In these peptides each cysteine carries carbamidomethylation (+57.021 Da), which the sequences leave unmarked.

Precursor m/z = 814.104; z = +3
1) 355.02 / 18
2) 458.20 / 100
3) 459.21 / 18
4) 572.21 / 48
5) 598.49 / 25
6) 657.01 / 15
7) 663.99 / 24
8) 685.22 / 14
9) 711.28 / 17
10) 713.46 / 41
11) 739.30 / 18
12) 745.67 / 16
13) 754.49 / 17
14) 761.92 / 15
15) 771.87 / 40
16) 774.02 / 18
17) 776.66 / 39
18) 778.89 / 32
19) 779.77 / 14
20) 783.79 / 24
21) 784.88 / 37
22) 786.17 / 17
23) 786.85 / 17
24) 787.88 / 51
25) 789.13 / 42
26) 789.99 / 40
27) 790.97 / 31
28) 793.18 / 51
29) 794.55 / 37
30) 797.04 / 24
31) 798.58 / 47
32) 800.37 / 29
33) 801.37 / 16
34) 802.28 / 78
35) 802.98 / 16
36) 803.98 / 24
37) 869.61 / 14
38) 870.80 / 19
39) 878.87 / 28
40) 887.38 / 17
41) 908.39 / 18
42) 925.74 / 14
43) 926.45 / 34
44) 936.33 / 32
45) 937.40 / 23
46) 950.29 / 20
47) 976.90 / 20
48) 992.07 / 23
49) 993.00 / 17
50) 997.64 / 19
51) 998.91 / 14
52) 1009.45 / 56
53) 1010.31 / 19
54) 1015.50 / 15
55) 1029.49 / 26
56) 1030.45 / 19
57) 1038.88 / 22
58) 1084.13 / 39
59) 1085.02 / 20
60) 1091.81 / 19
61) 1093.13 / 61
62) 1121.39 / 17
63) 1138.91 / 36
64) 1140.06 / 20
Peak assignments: nothing assigned
What it could be: not identified
Measured neutral mass: 2439.290 Da

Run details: Digest: trypsin. Frag. method: CID. Fragment m/z values are accurate only to about 0.5.